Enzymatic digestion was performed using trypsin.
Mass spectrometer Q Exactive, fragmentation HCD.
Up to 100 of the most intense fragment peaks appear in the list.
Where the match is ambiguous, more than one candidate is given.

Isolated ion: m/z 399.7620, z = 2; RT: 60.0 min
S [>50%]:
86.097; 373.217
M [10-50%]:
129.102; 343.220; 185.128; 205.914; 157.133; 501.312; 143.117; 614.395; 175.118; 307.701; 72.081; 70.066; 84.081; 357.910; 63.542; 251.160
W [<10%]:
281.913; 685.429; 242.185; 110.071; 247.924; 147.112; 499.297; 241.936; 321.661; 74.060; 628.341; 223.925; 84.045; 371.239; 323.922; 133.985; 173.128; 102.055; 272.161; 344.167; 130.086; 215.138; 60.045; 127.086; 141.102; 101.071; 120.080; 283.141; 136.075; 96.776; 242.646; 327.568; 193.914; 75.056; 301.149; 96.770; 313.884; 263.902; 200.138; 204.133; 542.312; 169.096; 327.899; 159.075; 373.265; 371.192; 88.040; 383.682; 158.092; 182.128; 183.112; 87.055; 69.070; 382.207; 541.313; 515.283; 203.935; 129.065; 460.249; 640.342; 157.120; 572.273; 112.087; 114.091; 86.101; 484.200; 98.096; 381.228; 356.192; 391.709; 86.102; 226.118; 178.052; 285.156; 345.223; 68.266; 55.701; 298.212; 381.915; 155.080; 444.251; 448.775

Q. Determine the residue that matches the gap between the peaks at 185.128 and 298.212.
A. gap=113.084; residue=leucine or isoleucine (L/I); residue mass=113.084

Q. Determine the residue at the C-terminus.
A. Arginine, symbol R.

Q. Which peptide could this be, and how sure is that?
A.
* IAIKPTR - 99%

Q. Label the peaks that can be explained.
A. 70.066: imm(P), 74.060: imm(T), 84.081: imm(K-NH3), 86.097: imm(L/I), 112.087: imm(R-NH3), 157.133: a2, 158.092: y1-NH3, 175.118: y1, 185.128: b2, 242.185: internal IK, 242.646: y4-NH3++, 251.160: y4++, 298.212: b3, 307.701: y5++, 343.220: y6++, 356.192: y3-NH3, 373.217: y3, 501.312: y4, 614.395: y5, 685.429: y6

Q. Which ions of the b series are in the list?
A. b2 and b3.

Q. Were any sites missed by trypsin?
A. It has none.